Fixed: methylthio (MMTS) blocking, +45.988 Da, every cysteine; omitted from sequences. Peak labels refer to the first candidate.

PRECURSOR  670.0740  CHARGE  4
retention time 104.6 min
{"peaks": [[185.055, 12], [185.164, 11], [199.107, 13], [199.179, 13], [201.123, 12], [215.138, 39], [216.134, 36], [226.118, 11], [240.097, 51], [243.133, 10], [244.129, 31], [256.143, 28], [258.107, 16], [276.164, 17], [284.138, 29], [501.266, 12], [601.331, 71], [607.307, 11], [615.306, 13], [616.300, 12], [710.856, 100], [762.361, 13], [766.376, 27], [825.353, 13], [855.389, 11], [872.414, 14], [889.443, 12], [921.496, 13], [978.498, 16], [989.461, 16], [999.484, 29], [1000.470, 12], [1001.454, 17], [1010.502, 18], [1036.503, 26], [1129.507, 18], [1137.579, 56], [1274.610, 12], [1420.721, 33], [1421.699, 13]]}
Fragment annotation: 921.496 -> y7, 1137.579 -> y9 +TD, 1420.721 -> y11 +PW, 710.856 -> y11(2+), 216.134 -> b2 +SK, 501.266 -> b5 +EGV, 615.306 -> b6 +N, 872.414 -> b8 +EQ, 1001.454 -> b9 +E, 1129.507 -> b10 +Q, 766.376 -> y12-NH3(2+), 199.107 -> b2-NH3, 855.389 -> b8-NH3
Match: SKEGVNEQEQQPWTDQFEKLEK (0.90)
Modifications: none
Elemental formula: C116H177N31O42
Calculated monoisotopic mass: 2676.2667 Da
Matched intensity: 39%
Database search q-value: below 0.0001
Protein: Peroxisomal targeting signal receptor (PEX5, P35056)
Species: Saccharomyces cerevisiae
Order not shown by the fragments: S1-K2, E3-V5, E7-Q8, P12-W13, T14-D15, Q16-K22

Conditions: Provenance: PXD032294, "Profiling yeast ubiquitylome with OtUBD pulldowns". Sample from Saccharomyces cerevisiae. Recorded for this sample: material: whole cell lysate, affinity pulldown eluate; medium: YPD; time: mid-exponential phase. Digestion of the proteins employed trypsin. Recorded on Q Exactive.